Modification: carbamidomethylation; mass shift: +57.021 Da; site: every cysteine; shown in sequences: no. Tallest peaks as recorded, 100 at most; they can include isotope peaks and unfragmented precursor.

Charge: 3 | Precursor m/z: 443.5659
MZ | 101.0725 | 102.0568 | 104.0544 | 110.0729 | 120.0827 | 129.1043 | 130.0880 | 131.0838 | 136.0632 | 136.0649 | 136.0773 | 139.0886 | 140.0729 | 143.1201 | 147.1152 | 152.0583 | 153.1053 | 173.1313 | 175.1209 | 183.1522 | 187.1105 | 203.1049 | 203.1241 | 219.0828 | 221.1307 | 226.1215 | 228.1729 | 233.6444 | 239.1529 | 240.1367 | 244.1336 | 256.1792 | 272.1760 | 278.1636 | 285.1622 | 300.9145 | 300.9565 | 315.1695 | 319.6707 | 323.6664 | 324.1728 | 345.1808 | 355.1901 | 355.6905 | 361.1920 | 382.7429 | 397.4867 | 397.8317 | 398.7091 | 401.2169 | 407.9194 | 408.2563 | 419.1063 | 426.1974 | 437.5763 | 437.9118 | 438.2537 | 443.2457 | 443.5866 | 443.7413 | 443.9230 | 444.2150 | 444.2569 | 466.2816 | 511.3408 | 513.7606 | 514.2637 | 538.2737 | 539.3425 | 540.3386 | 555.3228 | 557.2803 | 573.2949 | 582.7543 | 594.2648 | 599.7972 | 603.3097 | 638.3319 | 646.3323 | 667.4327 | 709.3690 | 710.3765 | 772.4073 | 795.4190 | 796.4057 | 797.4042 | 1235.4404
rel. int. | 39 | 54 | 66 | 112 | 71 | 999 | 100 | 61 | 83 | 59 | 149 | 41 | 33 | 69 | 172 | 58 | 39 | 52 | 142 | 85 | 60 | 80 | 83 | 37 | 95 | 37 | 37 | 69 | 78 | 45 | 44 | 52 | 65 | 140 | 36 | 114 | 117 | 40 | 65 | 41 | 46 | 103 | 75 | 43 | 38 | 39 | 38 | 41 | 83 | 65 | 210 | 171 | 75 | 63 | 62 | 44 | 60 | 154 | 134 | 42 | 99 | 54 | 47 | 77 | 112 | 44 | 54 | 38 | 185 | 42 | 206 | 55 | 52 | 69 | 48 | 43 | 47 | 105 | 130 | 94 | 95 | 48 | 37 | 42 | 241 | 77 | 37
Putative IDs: {"KASM(ox)VSAGDYKR": "fairly confident"}
Elemental formula: C55H93N17O19S
Calculated monoisotopic mass: 1327.6554 Da
Mass error: +15.4 ppm
Intensity explained: 18%
Cleavages seen: 5 of 11
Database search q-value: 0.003
Protein: Large ribosomal subunit protein bL35 (rpmI, A0A2R7ZZ79)
Location: 46-57
Organism: Carnobacterium divergens
Observed mass: 1327.676 Da
Order not shown by the fragments: K1-V5, G8-D9, Y10-K11
Labelled peaks: y_1 (175.1209) | y_3 (466.2816) | y_3^2+ (233.6444) | y_5 (638.3319) | y_5^2+ (319.6707) | y_6 (709.3690) | y_6^2+ (355.1901) | y_7 (796.4057) | y_7^2+ (398.7091) | Imm-M (104.0544) | Imm-Y (136.0773) | y_6^2+ isotope (355.6905) | y_6 isotope (710.3765) | y_7 isotope (797.4042)

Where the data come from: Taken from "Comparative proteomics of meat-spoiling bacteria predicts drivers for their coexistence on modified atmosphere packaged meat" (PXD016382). Sample conditions: material: bacterial cells; medium: meat simulation medium; time: exponential growth phase. Proteolytic enzyme: trypsin. The measurements used Q Exactive HF-X as the mass spectrometer and HCD for fragmentation.